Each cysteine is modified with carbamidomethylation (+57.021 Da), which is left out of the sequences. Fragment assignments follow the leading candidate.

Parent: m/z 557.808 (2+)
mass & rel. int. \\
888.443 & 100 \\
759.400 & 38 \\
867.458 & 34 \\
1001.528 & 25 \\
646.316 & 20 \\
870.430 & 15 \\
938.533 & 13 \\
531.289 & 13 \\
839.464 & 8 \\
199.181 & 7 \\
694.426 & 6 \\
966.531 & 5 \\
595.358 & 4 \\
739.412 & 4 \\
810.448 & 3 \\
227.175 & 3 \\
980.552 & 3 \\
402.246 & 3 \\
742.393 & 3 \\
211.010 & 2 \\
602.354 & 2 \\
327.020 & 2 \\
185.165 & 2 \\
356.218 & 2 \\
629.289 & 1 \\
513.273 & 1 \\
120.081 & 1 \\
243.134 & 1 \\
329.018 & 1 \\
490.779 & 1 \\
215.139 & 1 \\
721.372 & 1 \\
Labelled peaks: y3 +NLR = 402.246, y4 +E = 531.289, y5 +D = 646.316, y6 +L = 759.400, y7 +E = 888.443, y8 +L = 1001.528, b2 +LL = 227.175, b3 +E = 356.218, y4-18 = 513.273, y5-17 = 629.289, y7-18 = 870.430, a2 = 199.181, internal LE-28 = 215.139, internal LE = 243.134
Possible sequences: {"LLELDENLR": "99%"}
Modified residues: none
Bond coverage: 6 of 8
Protein: Bisphosphoglycerate mutase (BPGM, P07738)
Residues: 219-227
Neutral mass: 1113.601 Da
Specificity: one end was not made by the enzyme
Order not fixed by the main ion series: N7-R9

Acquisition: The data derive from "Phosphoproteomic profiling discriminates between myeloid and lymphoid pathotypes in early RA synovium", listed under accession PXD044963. Organism: Homo sapiens. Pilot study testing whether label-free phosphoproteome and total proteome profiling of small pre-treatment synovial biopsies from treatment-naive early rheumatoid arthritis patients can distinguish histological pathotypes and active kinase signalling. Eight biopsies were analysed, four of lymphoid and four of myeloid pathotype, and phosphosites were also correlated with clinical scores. Proteolysis was carried out with trypsin. The data come from Q Exactive.